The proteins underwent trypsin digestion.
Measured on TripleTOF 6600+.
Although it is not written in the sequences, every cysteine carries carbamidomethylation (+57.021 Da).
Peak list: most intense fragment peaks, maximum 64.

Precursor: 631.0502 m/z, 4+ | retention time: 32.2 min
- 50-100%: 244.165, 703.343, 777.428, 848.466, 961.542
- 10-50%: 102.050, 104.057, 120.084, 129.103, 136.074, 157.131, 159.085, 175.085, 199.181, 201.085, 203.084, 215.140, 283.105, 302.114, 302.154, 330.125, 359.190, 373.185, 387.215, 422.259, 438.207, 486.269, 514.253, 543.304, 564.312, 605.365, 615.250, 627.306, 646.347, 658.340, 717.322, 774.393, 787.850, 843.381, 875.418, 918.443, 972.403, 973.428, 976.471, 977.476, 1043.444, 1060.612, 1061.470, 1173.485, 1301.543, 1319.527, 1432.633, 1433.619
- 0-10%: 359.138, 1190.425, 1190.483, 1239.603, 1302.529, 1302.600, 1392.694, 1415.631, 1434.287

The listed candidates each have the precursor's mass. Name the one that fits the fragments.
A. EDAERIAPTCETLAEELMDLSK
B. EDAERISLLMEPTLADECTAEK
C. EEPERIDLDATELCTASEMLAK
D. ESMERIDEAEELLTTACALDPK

Answer: D
Per candidate, the matched b and y ions number 0 for A, 0 for B, 0 for C and 11 for D.

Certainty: firm, 99%
Ion assignments:
| m/z | ion |
|---|---|
| 244.165 | y(2) |
| 359.190 | y(3) |
| 543.304 | y(5) |
| 615.250 | b(5)-18 |
| 703.343 | y(6) |
| 774.393 | y(7) |
| 843.381 | b(7)-18 |
| 875.418 | y(8) |
| 972.403 | b(8)-18 |
| 976.471 | y(9) |
| 1043.444 | b(9)-18 |
| 1061.470 | b(9) |
| 1173.485 | b(10)-17 |
| 1190.483 | b(10) |
| 1301.543 | b(11)-18 |
| 1302.529 | b(11)-17 |
| 1319.527 | b(11) |
| 1432.633 | b(12) |